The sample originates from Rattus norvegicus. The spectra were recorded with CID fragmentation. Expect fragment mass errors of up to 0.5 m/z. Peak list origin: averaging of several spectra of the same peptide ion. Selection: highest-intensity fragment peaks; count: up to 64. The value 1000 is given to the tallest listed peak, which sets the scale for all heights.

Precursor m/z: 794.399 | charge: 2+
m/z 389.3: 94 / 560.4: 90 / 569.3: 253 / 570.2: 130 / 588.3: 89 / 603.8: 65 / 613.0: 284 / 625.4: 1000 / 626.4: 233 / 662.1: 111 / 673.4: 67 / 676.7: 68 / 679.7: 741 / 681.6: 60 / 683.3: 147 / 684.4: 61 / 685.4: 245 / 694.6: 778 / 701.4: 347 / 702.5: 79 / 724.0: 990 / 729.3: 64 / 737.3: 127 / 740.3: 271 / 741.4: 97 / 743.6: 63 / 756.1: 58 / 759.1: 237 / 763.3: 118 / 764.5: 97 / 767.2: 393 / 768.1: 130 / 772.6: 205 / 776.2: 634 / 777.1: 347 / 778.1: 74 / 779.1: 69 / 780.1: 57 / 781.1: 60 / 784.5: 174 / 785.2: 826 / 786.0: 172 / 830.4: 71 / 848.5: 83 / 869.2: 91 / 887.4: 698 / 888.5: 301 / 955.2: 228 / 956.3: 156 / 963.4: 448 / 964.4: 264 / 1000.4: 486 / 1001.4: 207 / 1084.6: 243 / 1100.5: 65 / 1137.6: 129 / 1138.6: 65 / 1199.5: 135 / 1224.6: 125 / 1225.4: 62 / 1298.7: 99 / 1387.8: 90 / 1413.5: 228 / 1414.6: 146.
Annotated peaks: y3 = 389.3 | y9-H2O++ or a5 = 560.4 | y9++ = 569.3 | b5 = 588.3 | y10-H2O++ = 603.8 | y10++ = 613.0 | y5 = 625.4 | y5 13C = 626.4 | a6 = 673.4 | b6-H2O = 683.3 | b6-H2O 13C = 684.4 | y11++ = 694.6 | b6 = 701.4 | b6 13C = 702.5 | y6 = 740.3 | y6 13C = 741.4 | precursor-H2O++ = 785.2 | b7-H2O = 830.4 | b7 = 848.5 | y7 = 887.4 | y7 13C = 888.5 | b8 = 963.4 | b8 13C = 964.4 | y8 = 1000.4 | y8 13C = 1001.4 | b9 = 1100.5 | y9 = 1137.6 | y9 13C = 1138.6 | b10 = 1199.5 | y10 = 1224.6 | y10 13C = 1225.4 | b11 = 1298.7 | y11 = 1387.8 | b12 = 1413.5 | b12 13C = 1414.6
Match: TVYSHLFDHVVDR (0.99)
Elemental formula: C72H106N20O21 | Backbone bonds with an ion: 11 of 12 | Order taken from the database: T1-V2